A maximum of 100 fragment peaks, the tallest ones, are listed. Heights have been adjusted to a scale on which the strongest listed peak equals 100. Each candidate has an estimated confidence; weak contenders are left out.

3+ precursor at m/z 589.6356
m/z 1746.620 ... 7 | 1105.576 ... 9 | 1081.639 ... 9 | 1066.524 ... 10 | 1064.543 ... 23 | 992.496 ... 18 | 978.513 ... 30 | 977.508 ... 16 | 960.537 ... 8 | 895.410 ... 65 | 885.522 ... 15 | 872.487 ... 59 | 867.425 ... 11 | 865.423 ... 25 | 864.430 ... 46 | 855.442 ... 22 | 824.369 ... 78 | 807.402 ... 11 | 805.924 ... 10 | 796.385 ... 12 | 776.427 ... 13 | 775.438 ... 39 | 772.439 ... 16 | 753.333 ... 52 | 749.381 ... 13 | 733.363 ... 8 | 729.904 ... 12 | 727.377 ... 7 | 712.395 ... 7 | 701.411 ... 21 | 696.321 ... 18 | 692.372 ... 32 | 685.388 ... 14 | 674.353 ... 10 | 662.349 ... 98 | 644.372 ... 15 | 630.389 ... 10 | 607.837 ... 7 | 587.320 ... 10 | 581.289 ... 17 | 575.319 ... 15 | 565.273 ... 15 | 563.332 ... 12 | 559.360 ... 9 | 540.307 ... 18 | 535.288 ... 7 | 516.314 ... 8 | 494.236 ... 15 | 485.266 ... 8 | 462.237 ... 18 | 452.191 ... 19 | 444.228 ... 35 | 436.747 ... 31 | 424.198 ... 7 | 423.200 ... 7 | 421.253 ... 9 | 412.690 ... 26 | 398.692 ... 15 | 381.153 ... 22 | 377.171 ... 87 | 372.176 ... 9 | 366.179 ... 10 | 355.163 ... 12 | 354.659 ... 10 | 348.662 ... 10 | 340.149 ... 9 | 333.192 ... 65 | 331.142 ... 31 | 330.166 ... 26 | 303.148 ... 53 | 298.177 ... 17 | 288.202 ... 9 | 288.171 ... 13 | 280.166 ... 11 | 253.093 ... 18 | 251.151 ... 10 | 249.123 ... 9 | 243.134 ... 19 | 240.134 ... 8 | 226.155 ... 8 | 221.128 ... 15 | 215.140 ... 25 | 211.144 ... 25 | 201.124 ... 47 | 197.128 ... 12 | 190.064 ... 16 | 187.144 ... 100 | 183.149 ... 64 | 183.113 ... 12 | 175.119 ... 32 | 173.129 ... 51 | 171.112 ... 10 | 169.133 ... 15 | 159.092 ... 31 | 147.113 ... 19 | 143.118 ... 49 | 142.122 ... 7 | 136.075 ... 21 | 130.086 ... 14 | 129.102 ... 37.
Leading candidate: [+57.0215]-C[+57.0215]LIHDGAAPISLEWK
Match confidence: 75%
Lower-ranked matches: something else 25%
Observed mass: 1765.885 Da
Fragment annotation:
| m/z | ion |
|---|---|
| 129.102 | y1-H2O |
| 130.086 | y1-NH3 |
| 147.113 | y1 |
| 159.092 | Imm-W |
| 190.064 | a1 |
| 240.134 | internal AAP |
| 280.166 | internal PIS-H2O |
| 298.177 | internal PIS |
| 303.148 | a2 |
| 330.166 | internal SLE |
| 331.142 | b2 |
| 333.192 | y2 |
| 348.662 | b5²⁺ |
| 366.179 | internal IHD |
| 377.171 | b6²⁺ |
| 381.153 | internal HDGA |
| 412.690 | b7²⁺ |
| 423.200 | internal IHDG |
| 436.747 | y7²⁺ |
| 444.228 | b3 |
| 462.237 | y3 |
| 540.307 | internal PISLE |
| 575.319 | y4 |
| 581.289 | b4 |
| 662.349 | y5 |
| 696.321 | b5 |
| 753.333 | b6 |
| 775.438 | y6 |
| 824.369 | b7 |
| 872.487 | y7 |
| 895.410 | b8 |

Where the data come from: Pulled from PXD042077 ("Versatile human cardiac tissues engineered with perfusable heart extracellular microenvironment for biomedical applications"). Sample source (organism): Sus scrofa domesticus. Enzyme: trypsin. Instrument: Q Exactive HF; fragmentation: HCD.